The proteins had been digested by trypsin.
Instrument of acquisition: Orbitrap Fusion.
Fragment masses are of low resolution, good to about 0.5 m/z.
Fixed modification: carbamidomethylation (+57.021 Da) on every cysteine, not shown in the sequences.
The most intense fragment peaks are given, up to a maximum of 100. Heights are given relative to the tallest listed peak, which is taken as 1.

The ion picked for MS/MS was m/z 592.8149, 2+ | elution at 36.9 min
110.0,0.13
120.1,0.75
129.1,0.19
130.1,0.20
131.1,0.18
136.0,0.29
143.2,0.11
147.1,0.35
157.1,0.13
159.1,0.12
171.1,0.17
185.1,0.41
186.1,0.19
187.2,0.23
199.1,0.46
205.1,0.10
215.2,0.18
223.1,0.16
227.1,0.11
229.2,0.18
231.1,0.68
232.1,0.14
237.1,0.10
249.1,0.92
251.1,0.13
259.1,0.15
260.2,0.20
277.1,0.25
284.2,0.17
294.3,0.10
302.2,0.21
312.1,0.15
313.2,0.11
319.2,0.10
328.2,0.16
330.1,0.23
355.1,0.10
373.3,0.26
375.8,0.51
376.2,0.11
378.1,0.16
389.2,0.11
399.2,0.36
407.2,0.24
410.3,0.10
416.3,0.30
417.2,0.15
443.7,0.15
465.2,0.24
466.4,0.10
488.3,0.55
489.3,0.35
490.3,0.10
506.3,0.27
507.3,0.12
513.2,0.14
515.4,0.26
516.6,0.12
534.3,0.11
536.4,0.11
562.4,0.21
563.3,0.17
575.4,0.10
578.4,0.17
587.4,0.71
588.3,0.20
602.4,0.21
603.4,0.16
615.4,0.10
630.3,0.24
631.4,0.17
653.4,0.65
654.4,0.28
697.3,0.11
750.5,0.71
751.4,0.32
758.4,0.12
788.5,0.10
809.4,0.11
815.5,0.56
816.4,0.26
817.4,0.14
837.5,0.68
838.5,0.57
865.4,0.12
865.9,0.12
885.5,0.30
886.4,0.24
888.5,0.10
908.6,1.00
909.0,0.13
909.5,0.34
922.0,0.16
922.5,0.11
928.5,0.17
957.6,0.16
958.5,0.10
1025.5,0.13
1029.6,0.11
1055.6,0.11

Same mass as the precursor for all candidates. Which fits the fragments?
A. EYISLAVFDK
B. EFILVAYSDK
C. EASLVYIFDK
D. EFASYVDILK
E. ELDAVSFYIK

Candidate D.

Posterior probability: 0.99
What each peak is: 120.1 = immonium F; 129.1 = y1-18; 130.1 = y1-17; 136.0 = immonium Y; 147.1 = y1; 249.1 = a2; 259.1 = b2-18; 260.2 = y2; 277.1 = b2; 294.3 = y5^2+; 330.1 = b3-18; 373.3 = y3; 375.8 = y6^2+; 407.2 = a4; 488.3 = y4; 587.4 = y5; 588.3 = y5 13C; 697.3 = b6; 750.5 = y6; 751.4 = y6 13C; 837.5 = y7; 908.6 = y8; 1055.6 = y9